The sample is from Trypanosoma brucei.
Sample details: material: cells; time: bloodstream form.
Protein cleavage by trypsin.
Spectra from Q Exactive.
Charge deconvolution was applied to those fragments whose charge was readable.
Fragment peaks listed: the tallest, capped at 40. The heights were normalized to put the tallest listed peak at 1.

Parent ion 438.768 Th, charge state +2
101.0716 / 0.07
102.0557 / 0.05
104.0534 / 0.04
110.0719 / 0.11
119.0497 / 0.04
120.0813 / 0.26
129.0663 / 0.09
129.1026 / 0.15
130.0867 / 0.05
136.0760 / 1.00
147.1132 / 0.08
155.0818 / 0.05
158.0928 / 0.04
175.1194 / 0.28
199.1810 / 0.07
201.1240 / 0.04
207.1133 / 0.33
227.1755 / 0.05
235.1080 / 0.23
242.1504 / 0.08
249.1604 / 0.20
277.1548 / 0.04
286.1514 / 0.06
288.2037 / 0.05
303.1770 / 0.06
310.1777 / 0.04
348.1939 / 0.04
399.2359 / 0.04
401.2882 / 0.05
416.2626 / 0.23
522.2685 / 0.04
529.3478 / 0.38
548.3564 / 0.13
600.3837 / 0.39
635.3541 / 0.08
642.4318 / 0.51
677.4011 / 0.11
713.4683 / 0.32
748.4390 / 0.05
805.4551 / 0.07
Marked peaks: 175.12 y_1, 303.18 y_2, 416.26 y_3, 529.35 y_4, 600.38 y_5, 713.47 y_6, 277.15 b_2, 348.19 b_3, 158.09 y_1-NH3, 286.15 y_2-NH3, 399.24 y_3-NH3, 249.16 a_2, 199.18 int(LL-CO), 227.18 int(LL), 242.15 int(LQ), 101.07 imm. Q, 136.08 imm. Y
Top hit: YIALLQR (65%); else YALLLQR (20%)
Different peptides fit this precursor.